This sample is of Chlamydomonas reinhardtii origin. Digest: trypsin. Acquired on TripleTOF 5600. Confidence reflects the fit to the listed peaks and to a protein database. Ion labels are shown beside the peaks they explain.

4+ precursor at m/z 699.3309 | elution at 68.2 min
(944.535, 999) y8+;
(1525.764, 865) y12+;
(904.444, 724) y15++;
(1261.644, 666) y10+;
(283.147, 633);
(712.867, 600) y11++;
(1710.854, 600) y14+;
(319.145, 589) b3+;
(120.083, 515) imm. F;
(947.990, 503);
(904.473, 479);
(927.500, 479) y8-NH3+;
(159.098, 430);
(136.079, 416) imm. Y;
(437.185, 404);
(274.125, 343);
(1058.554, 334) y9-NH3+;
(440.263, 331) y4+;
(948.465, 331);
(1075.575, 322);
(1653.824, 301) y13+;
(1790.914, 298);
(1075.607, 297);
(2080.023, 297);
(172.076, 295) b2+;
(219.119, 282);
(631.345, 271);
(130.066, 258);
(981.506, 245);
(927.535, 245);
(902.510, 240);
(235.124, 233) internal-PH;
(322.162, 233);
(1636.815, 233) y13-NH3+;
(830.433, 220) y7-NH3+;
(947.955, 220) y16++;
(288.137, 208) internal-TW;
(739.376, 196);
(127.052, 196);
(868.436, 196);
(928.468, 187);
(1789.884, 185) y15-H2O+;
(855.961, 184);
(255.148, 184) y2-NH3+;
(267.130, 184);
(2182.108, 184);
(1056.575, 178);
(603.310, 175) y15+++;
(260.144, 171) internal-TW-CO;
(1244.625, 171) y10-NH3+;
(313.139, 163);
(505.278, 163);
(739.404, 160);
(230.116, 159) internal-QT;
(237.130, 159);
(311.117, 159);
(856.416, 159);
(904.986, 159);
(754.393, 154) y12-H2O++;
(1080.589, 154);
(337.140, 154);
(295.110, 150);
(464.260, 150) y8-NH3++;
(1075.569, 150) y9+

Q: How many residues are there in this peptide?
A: Its length is 23 residues.

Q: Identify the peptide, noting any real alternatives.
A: GNFYMTWSPGQTYWMPHNRPAPR, probability 99%

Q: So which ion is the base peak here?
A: Peak m/z 944.535 -> y8+: the last 8 residues (PHNRPAPR), charge 1+.

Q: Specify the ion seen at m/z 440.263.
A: m/z 440.263 is assigned as y4+, that is, the last 4 residues (PAPR), charge 1+.

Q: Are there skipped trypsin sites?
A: No missed sites.

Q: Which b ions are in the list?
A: b2 and b3.